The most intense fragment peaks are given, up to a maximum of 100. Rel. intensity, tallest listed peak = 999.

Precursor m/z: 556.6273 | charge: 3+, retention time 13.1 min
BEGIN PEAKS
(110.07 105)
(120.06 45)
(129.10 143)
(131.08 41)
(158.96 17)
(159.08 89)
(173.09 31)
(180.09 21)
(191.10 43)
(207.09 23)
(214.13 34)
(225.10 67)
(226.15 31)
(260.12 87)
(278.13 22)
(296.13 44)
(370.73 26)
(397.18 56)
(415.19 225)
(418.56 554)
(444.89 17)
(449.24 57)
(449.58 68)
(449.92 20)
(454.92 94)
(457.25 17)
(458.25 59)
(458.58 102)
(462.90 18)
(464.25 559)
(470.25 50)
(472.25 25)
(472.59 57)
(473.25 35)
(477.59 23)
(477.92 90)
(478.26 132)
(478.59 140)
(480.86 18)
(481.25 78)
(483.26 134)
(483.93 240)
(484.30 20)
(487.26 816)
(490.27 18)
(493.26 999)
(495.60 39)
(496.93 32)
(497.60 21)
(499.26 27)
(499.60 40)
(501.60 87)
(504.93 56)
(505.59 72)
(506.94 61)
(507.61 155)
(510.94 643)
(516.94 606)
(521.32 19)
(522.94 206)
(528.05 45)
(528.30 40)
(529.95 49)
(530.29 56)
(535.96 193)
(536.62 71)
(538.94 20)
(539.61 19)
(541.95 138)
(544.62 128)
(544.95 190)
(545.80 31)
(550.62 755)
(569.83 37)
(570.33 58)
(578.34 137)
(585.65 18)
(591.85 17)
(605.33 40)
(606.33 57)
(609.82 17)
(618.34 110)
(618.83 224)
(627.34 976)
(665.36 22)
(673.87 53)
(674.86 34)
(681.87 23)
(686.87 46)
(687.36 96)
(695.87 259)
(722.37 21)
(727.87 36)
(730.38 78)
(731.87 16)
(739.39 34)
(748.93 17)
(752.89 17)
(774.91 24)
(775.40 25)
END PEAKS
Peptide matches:
* GRRTLRVQGNDHSAT [high]
Modified residues: none
Molecular formula: C66H114N28O23
Mass error: -0.7 ppm
Bonds covered: 8 of 14
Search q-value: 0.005
Neutral mass: 1666.860 Da
Order not shown by the fragments: G1-R2, R3-R6, V7-Q8, G9-N10
Fragment matches:
b11++	627.34
p-H2O+++	550.62
b12++	695.87
y4+	415.19
b11-NH3++	618.83
b11-H2O++	618.34
Imm-H	110.07
b12-NH3++	687.36
y3-H2O+	260.12
b13-H2O++	730.38
y4-H2O+	397.18
b12-H2O++	686.87
y1+	120.06
internal HSA	296.13
y2+	191.10
b10++	569.83
y13++	727.87
b2+	214.13
b13++	739.39
y2-H2O+	173.09
b6++	370.73
b14++ M+1	775.40
b14++	774.91
y3+	278.13
b8++	484.30

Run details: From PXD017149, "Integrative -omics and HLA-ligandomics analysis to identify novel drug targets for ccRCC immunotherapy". Sample species: Homo sapiens. Conditions of this sample: material: tumor tissue; clinical group: clear cell renal cell carcinoma; extract: HLA class II peptides (Tü39 and L243 immunoprecipitation). Protease digestion: not performed. Tandem mass spectra were obtained on LTQ Orbitrap by means of HCD fragmentation.